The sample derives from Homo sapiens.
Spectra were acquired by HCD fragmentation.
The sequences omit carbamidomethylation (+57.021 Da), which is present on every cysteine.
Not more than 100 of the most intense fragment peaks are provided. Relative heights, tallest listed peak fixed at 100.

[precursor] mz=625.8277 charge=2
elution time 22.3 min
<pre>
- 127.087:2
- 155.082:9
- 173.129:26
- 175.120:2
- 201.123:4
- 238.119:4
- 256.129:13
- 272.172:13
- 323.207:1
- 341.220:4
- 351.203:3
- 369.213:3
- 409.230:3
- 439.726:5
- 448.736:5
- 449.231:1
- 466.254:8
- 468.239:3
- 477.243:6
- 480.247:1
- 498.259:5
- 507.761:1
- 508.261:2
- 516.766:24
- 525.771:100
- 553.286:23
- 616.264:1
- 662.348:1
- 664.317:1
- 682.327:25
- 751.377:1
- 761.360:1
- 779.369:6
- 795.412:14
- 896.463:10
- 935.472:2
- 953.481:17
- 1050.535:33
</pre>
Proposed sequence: SIPGTLESGHPR
Certainty: firm, 99%
Other contenders: none close
Modified residues: none; Mass error: -0.5 ppm; Intensity explained: 94%; Protein match: Sialic acid-binding Ig-like lectin 12 (SIGLEC12, Q96PQ1); Neutral mass: 1249.641 Da; Residues the ladder does not order: S1-I2
Annotation:
127.087  internal-PG-CO
155.082  internal-PG
173.129  a2
175.120  y1
201.123  b2
238.119  internal-PGT-H2O
256.129  internal-PGT
272.172  y2
369.213  internal-IPGT
409.230  y3
439.726  y8-H2O^2
448.736  y8^2
449.231  y4-NH3
466.254  y4
468.239  y9-H2O^2
477.243  y9^2
498.259  internal-PGTLE
516.766  y10-H2O^2
525.771  y10^2
553.286  y5
664.317  y6-H2O
682.327  y6
795.412  y7
896.463  y8
935.472  y9-H2O
953.481  y9
1050.535  y10